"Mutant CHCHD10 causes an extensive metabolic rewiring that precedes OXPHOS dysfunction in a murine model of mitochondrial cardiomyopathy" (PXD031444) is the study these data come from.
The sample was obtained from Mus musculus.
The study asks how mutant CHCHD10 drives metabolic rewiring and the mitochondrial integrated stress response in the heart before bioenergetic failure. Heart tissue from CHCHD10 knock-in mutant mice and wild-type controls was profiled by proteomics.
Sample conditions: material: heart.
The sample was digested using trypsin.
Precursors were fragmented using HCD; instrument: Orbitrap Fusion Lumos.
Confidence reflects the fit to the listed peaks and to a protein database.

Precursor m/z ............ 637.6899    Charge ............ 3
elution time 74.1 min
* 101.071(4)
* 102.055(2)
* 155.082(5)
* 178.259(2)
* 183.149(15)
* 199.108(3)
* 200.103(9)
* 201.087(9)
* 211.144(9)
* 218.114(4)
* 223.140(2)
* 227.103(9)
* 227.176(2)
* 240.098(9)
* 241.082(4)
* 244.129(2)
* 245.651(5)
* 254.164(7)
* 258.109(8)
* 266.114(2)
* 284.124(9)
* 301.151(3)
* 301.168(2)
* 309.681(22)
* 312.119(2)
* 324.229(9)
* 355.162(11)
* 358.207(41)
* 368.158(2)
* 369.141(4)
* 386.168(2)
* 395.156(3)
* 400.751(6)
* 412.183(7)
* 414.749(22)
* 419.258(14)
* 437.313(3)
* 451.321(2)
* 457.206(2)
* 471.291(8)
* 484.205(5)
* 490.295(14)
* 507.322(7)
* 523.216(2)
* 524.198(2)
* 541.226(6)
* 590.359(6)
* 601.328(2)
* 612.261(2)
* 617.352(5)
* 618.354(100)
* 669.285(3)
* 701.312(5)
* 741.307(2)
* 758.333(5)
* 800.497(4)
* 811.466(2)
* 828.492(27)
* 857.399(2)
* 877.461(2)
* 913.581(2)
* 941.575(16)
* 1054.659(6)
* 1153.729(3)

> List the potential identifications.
{"[+304.2071]-NAQPLLLVGPEQEQA": 0.99}

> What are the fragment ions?
imm Q at 101.071, imm E at 102.055, GP internal at 155.082, PL-CO internal at 183.149, PE-CO internal at 199.108, y2-H2O at 200.103, y2-NH3 at 201.087, PL internal at 211.144, y2 at 218.114, PE internal at 227.103, LL internal at 227.176, EQ-H2O internal at 240.098, EQ internal at 258.109, GPE-H2O internal at 266.114, GPE internal at 284.124, PLL internal at 324.229, PEQ internal at 355.162, QEQ-H2O internal at 368.158, QEQ internal at 386.168, GPEQ internal at 412.183, b1 at 419.258, PLLL internal at 437.313, y4-H2O at 457.206, PEQE internal at 484.205, b2 at 490.295, a3 at 590.359, b3-NH3 at 601.328, PEQEQ internal at 612.261, b3 at 618.354, y6 at 701.312, y7-NH3 at 741.307, y7 at 758.333, a5 at 800.497, b5-NH3 at 811.466, b5 at 828.492, y8 at 857.399, a6 at 913.581, b6 at 941.575, b7 at 1054.659, b8 at 1153.729

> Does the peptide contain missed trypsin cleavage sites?
None.

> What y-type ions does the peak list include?
y2, y6, y7 and y8.

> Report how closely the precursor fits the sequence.
Theoretical m/z 637.6884; mass error +2.3 ppm.